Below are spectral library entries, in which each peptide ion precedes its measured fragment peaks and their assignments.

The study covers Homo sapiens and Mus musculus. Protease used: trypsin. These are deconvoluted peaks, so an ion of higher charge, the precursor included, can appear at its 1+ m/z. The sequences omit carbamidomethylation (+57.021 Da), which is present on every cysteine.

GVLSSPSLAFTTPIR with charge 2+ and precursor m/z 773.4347
101.071; 15
102.055; 9
110.071; 12
120.081; 33 imm. F
129.102; 59 a2
130.086; 5
136.075; 21
147.112; 11
157.097; 13 b2
157.133; 5 internal-LA-CO
159.091; 13
171.076; 4
173.128; 9 internal-LS-CO
175.119; 11 y1
185.091; 5 internal-SP
185.128; 5 internal-LA
185.164; 6 internal-VL-CO
187.143; 6
199.180; 8
200.138; 6
201.122; 12 internal-LS
213.159; 6 internal-VL
215.139; 5
226.118; 5
228.133; 5
229.118; 6
240.133; 5
270.180; 11 b3
272.169; 6
313.150; 11
357.212; 5 b4
385.254; 5 y3
387.199; 9
397.182; 5
399.198; 5
401.213; 6
411.198; 6
415.192; 7
426.232; 10 b5-H2O
444.234; 6
445.239; 7
587.342; 5 y5
734.419; 12 y6
769.390; 7
775.403; 8
789.426; 5
805.455; 11 y7
808.755; 7
809.084; 5
825.425; 8
830.402; 5
862.420; 5
965.493; 6
1005.544; 5
1073.546; 5
1102.622; 100 y10
1171.640; 7 y11-H2O
1189.649; 18 y11
1276.677; 24 y12
1470.758; 14
1542.841; 21
1547.813; 10
1573.809; 7
1686.848; 7
Assignment confidence: 99%

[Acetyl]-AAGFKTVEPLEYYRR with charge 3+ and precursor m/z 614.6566
101.071; 3
102.055; 7 imm. E
110.071; 3
120.080; 17 imm. F
123.080; 4
129.102; 29
136.075; 13 imm. Y
139.074; 3
143.117; 3
147.112; 5
159.091; 3
173.127; 3
175.118; 5 y1
185.091; 3 b2
185.164; 6
199.180; 5
201.123; 4
207.111; 3
227.101; 3
237.109; 3
239.124; 3
242.112; 5 b3
249.158; 7
269.135; 11
281.134; 4
291.119; 4
297.129; 4
299.144; 8
325.158; 5
329.154; 17
339.139; 10
339.177; 4
341.155; 5
343.170; 10
353.153; 4
355.171; 5
381.187; 8
397.178; 6
399.198; 11
445.118; 3
445.242; 4
553.292; 4 y13 3+
568.559; 3
586.290; 3
616.319; 5
641.282; 3
704.330; 3
715.325; 13
728.440; 4
740.355; 9
744.042; 3
758.373; 6
801.418; 3
857.471; 3
954.530; 65
996.524; 12 y7
1325.681; 21 y10
1453.766; 9 y11
1585.770; 4
1657.853; 10 y13
1728.895; 16 y14
1841.943; 100 prec
2081.025; 18
2228.131; 11
Assignment confidence: 99%